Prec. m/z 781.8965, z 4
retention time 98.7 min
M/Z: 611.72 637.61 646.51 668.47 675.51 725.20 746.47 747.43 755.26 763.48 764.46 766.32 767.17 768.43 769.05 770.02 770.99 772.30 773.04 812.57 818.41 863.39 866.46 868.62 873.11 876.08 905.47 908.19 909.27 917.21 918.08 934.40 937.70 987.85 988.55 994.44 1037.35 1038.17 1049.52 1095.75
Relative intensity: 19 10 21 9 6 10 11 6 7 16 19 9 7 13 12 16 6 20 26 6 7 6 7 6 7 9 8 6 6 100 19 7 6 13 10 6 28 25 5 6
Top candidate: KSQIFSTAADN[Deamidated]QPTVTIQVFEGERPMTK - unlikely / KSQIFSTAADNQ[Deamidated]PTVTIQVFEGERPMTK - unlikely / KSQIFSTAADNQPTVTIQVFEGERPMTK selected as M+1 - unlikely
Measured neutral mass: 3123.557 Da
Fragment matches, assuming the first: 764.46 (a7); 768.43 (y13++); 818.41 (y7); 863.39 (b8); 868.62 (y15++); 917.21 (y16++); 934.40 (b9); 1049.52 (b10)

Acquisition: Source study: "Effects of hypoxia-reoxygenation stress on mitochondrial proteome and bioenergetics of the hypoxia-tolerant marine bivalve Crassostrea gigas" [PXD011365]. Organism of origin: Magallana gigas. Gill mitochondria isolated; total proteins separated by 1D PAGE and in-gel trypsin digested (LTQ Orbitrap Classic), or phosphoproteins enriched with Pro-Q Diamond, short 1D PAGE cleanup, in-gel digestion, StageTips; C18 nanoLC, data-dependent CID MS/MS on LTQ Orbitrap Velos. The sample was digested using trypsin. Fragmented by CID. Expect fragment mass errors of up to 0.5 m/z.